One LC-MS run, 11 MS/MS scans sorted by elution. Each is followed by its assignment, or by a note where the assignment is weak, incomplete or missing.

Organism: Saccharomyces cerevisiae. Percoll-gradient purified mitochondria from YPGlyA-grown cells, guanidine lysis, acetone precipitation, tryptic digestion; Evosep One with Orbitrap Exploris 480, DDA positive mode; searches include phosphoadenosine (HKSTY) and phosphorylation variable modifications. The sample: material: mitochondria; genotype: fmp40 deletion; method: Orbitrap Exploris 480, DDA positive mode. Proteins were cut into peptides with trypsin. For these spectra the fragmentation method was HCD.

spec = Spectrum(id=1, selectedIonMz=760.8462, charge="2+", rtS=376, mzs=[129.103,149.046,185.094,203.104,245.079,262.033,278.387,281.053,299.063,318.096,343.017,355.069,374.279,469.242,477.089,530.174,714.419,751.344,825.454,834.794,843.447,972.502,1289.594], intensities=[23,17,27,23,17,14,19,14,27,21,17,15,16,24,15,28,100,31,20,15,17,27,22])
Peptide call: ETSDDEEPQDKVK isolated at M+1, probability 90%
Assignments: 374.28 -> y3; 714.42 -> y6; 972.50 -> y8; 1289.59 -> y11; 129.10 -> y1-H2O; 825.45 -> y7-H2O; 530.17 -> b5-H2O; 203.10 -> a2; 751.34 -> prec-H2O++; 245.08 -> DE internal; 318.10 -> SDD internal; 469.24 -> PQDK internal

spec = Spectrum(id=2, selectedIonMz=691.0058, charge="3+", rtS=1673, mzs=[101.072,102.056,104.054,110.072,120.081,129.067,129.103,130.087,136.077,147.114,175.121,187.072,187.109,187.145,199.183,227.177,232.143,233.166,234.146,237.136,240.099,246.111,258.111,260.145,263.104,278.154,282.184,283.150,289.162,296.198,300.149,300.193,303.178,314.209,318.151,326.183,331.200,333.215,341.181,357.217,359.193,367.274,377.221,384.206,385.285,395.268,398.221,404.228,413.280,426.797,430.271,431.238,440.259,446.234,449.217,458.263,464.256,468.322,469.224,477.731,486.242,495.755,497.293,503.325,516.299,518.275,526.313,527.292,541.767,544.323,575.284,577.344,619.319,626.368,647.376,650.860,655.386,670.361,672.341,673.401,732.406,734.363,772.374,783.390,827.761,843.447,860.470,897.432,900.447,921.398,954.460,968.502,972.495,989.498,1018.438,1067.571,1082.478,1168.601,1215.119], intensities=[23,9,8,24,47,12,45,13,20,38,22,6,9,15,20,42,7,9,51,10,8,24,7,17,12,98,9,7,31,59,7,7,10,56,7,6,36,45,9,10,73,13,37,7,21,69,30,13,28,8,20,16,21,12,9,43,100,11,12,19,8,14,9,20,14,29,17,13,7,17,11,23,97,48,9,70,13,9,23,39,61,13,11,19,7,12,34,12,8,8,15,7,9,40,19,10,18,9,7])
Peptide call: LFHVN(deam)GNNGQEQLTNTQR, probability 75% / LFHVNGN(deam)NGQEQLTNTQR, probability 20% / LFHVNGNN(deam)GQEQLTNTQR, probability 5%
The site of the modification is ambiguous.
Assignments, taking the likeliest candidate: 175.12 -> y1; 303.18 -> y2; 404.23 -> y3; 518.28 -> y4; 619.32 -> y5; 732.41 -> y6; 860.47 -> y7; 989.50 -> y8; 398.22 -> b3; 497.29 -> b4; 783.39 -> b7; 897.43 -> b8; 449.22 -> b8++; 954.46 -> b9; 477.73 -> b9++; 541.77 -> b10++; 843.45 -> y7-NH3; 972.50 -> y8-NH3; 469.22 -> b9-NH3++; 233.17 -> a2; 384.21 -> FHV internal; 101.07 -> immonium Q; 102.06 -> immonium E; 110.07 -> immonium H; 120.08 -> immonium F

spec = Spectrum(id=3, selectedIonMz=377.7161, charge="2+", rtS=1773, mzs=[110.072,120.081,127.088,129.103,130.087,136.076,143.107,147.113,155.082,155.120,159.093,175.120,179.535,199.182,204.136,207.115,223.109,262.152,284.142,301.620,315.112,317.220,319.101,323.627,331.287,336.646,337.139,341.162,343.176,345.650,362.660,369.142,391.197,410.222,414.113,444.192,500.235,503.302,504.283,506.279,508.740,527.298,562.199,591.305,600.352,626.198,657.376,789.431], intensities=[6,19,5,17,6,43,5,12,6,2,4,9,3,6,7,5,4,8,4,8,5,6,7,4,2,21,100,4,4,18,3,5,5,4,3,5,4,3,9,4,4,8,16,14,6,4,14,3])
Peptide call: PGPWLGK, probability 90%
Assignments: 147.11 -> y1; 204.14 -> y2; 317.22 -> y3; 503.30 -> y4; 600.35 -> y5; 657.38 -> y6; 155.08 -> b2; 129.10 -> y1-H2O; 130.09 -> y1-NH3; 127.09 -> a2; 159.09 -> immonium W

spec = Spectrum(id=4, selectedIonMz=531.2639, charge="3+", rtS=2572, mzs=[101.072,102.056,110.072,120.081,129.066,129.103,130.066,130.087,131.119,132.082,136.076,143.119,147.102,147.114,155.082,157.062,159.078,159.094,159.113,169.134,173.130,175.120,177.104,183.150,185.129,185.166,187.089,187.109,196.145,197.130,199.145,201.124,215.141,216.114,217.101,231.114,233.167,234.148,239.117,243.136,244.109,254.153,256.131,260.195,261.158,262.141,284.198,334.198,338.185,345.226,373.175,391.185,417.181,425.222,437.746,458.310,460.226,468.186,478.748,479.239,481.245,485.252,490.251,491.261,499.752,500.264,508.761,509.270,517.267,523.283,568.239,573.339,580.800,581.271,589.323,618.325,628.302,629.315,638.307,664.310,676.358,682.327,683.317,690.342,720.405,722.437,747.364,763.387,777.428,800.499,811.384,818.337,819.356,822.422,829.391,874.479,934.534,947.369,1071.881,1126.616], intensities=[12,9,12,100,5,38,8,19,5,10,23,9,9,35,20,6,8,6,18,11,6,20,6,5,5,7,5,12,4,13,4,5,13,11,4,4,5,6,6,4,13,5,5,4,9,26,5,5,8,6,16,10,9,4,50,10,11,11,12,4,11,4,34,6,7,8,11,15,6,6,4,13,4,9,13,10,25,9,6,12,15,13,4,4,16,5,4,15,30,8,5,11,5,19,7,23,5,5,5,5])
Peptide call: N(deam)NTHLTFSSVVEDK, probability 70% / NN(deam)THLTFSSVVEDK, probability 30%
The site of the modification is ambiguous.
Assignments, taking the likeliest candidate: 147.11 -> y1; 262.14 -> y2; 391.19 -> y3; 490.25 -> y4; 589.32 -> y5; 676.36 -> y6; 763.39 -> y7; 468.19 -> b4; 581.27 -> b5; 682.33 -> b6; 829.39 -> b7; 129.10 -> y1-H2O; 130.09 -> y1-NH3; 373.18 -> y3-H2O; 187.09 -> y3-H2O++; 664.31 -> b6-H2O; 811.38 -> b7-H2O; 102.06 -> immonium E; 110.07 -> immonium H; 120.08 -> immonium F

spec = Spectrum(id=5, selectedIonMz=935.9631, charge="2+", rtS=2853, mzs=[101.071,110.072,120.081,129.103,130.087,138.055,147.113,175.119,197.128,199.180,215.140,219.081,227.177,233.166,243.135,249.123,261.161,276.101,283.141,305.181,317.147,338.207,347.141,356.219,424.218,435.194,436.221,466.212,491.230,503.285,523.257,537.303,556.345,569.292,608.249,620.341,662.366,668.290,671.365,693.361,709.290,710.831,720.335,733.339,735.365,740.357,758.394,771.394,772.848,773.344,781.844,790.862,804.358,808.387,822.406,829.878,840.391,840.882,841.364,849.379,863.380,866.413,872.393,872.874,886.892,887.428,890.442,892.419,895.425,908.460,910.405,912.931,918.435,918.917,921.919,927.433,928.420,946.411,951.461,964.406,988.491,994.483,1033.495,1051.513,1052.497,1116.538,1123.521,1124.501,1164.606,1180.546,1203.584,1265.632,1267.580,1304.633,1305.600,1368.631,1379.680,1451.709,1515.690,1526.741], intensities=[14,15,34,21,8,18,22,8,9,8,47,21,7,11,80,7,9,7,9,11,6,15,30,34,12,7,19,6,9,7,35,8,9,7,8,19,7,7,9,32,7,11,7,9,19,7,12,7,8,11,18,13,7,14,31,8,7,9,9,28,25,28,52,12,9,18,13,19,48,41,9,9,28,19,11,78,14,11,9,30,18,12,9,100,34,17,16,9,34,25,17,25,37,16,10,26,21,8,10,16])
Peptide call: EIIFTSGATESN(deam)NM(ox)VLK, probability 95%
Assignments: 147.11 -> y1; 620.34 -> y5; 735.37 -> y6; 822.41 -> y7; 951.46 -> y8; 1052.50 -> y9; 1123.52 -> y10; 1180.55 -> y11; 1267.58 -> y12; 1368.63 -> y13; 1515.69 -> y14; 243.14 -> b2; 356.22 -> b3; 503.29 -> b4; 129.10 -> y1-H2O; 130.09 -> y1-NH3; 556.35 -> y5-CH4SO; 988.49 -> y9-CH4SO; 1203.58 -> y12-CH4SO; 1304.63 -> y13-CH4SO; 1451.71 -> y14-CH4SO; 338.21 -> b3-H2O; 215.14 -> a2; 927.43 -> prec-NH3++; 317.15 -> TSGA internal; 120.08 -> immonium F

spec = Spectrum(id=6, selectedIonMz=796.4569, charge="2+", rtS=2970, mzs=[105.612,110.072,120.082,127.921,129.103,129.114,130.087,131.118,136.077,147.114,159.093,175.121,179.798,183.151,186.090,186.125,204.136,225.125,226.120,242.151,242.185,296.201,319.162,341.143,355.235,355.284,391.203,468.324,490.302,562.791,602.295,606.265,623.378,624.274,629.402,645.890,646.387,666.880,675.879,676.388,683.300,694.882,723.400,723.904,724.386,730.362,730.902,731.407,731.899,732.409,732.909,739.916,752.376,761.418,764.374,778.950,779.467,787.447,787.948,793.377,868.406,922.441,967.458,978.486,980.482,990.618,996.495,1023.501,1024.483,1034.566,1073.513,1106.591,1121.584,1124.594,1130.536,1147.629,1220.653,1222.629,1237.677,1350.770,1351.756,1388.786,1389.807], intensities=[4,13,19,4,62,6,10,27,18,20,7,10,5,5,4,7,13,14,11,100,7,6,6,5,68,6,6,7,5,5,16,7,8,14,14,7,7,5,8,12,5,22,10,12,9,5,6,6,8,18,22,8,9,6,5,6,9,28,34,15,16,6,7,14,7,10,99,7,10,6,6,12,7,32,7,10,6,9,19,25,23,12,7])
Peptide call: LQLLKPFKPWDGK plus a sodium ion in place of a proton (+21.982 Da), site not determined, probability 90%
Assignments: 147.11 -> y1; 204.14 -> y2; 341.14 -> y3; 624.27 -> y5; 752.38 -> y6; 996.50 -> y8; 1124.59 -> y9; 562.79 -> y9++; 1237.68 -> y10; 1350.77 -> y11; 675.88 -> y11++; 739.92 -> y12++; 242.15 -> b2; 355.24 -> b3; 468.32 -> b4; 1388.79 -> b11; 694.88 -> b11++; 723.40 -> b12++; 129.10 -> y1-H2O; 130.09 -> y1-NH3; 186.13 -> y2-H2O; 606.27 -> y5-H2O; 978.49 -> y8-H2O; 1106.59 -> y9-H2O; 1220.65 -> y10-NH3; 666.88 -> y11-H2O++; 730.90 -> y12-H2O++; 731.41 -> y12-NH3++; 225.13 -> b2-NH3; 787.45 -> prec-H2O++; 787.95 -> prec-NH3++; 120.08 -> immonium F; 159.09 -> immonium W; 723.90 -> b12++ iso1

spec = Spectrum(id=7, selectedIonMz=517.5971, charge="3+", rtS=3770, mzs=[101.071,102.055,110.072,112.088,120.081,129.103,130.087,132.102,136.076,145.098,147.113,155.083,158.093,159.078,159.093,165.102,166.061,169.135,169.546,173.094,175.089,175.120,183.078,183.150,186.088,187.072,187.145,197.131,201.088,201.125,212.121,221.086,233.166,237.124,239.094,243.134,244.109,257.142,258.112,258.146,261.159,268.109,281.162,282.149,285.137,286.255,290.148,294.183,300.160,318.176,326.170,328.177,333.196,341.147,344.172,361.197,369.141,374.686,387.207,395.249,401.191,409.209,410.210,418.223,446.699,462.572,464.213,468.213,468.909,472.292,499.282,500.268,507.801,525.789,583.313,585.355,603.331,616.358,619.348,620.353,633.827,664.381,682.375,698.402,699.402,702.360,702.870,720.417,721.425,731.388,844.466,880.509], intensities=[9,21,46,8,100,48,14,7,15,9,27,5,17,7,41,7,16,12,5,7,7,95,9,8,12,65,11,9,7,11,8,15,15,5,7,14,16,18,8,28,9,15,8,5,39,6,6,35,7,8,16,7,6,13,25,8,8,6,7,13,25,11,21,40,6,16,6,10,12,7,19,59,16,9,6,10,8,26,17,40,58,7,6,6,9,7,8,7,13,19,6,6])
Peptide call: FHTDAIIDVVGWR plus a sodium ion in place of a proton (+21.982 Da), site not determined, probability 90%
Assignments: 175.12 -> y1; 361.20 -> y2; 418.22 -> y3; 616.36 -> y5; 731.39 -> y6; 844.47 -> y7; 583.31 -> y10++; 633.83 -> y11++; 702.36 -> y12++; 285.14 -> b2; 468.21 -> b8++; 158.09 -> y1-NH3; 344.17 -> y2-NH3; 401.19 -> y3-NH3; 499.28 -> y4-H2O; 500.27 -> y4-NH3; 257.14 -> a2; 244.11 -> GW internal; 110.07 -> immonium H; 112.09 -> immonium R-NH3; 120.08 -> immonium F; 159.09 -> immonium W

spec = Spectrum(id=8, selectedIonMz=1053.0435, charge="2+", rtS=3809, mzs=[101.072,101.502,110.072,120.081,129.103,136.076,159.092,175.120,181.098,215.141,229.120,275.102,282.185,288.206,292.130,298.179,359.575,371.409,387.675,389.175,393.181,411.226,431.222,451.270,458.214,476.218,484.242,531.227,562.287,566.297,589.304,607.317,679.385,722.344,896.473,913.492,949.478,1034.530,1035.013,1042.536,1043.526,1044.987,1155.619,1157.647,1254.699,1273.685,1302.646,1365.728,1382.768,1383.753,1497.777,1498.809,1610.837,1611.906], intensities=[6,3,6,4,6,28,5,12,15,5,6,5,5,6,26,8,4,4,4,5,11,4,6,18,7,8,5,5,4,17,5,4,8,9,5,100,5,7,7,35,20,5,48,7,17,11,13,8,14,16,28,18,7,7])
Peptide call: YQTTLDQVLEPHIDYLR isolated at M+1, probability 99%
Assignments: 175.12 -> y1; 288.21 -> y2; 451.27 -> y3; 566.30 -> y4; 679.39 -> y5; 913.49 -> y7; 1042.54 -> y8; 1155.62 -> y9; 1254.70 -> y10; 1382.77 -> y11; 1497.78 -> y12; 1610.84 -> y13; 292.13 -> b2; 393.18 -> b3; 607.32 -> b5; 722.34 -> b6; 949.48 -> b8; 896.47 -> y7-NH3; 1365.73 -> y11-NH3; 275.10 -> b2-NH3; 476.22 -> b4-H2O; 589.30 -> b5-H2O; 1043.53 -> prec-H2O++; 215.14 -> TL internal; 229.12 -> LD internal; 101.07 -> immonium Q; 110.07 -> immonium H; 136.08 -> immonium Y

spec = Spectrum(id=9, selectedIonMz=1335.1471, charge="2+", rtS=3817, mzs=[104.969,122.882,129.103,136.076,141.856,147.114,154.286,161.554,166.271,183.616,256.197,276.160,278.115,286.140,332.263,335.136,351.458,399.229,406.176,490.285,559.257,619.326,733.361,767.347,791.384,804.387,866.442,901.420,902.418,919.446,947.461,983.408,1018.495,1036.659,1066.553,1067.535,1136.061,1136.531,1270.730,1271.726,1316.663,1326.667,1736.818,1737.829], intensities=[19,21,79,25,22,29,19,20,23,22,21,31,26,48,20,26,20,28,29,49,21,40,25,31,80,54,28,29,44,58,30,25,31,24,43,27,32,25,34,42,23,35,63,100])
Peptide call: DLGIGYNAKPDMEVFVQGDETLEK isolated at M+1, probability 98%
Assignments: 147.11 -> y1; 276.16 -> y2; 490.29 -> y4; 619.33 -> y5; 791.38 -> y7; 919.45 -> y8; 1018.50 -> y9; 1736.82 -> y15; 286.14 -> b3; 399.23 -> b4; 733.36 -> b7; 804.39 -> b8; 129.10 -> y1-H2O; 901.42 -> y8-H2O; 902.42 -> y8-NH3; 866.44 -> b16-H2O++; 278.12 -> YN internal; 335.14 -> GYN internal; 406.18 -> GYNA internal; 136.08 -> immonium Y; 1737.83 -> y15 iso1

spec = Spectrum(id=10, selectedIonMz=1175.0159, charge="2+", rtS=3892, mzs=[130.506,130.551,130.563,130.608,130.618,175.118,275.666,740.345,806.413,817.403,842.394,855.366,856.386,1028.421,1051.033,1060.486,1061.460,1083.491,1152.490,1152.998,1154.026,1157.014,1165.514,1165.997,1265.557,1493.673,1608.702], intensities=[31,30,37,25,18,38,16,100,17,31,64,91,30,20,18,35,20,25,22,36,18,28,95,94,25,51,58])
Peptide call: MPSSFDVTERDLDDMTFGER isolated at M+1, probability 90%
Assignments: 175.12 -> y1; 740.35 -> y6; 855.37 -> y7; 1083.49 -> y9; 842.39 -> y14++; 1060.49 -> y18++; 1265.56 -> b11; 1493.67 -> b13; 1608.70 -> b14; 1165.51 -> prec-H2O++; 1166.00 -> prec-NH3++

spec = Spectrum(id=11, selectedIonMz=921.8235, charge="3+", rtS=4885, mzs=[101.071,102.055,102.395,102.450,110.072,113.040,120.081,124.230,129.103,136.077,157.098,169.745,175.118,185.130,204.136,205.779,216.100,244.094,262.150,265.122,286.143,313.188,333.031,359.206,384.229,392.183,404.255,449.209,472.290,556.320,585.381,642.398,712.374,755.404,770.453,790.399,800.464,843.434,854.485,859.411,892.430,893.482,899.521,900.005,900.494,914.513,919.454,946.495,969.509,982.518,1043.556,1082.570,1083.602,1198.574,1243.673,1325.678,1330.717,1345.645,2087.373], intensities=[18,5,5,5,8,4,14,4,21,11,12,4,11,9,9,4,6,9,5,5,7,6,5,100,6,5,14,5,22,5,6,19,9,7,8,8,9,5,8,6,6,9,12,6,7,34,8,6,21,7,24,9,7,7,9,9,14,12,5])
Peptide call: LAQSLNQLNQTNINELN(deam)GFFVSLGK, probability 90%
Assignments: 204.14 -> y2; 404.26 -> y4; 854.49 -> y8; 969.51 -> y9; 1082.57 -> y10; 185.13 -> b2; 313.19 -> b3; 755.40 -> b7; 982.52 -> b9; 1325.68 -> b12; 129.10 -> y1-H2O; 101.07 -> immonium Q; 102.06 -> immonium E; 120.08 -> immonium F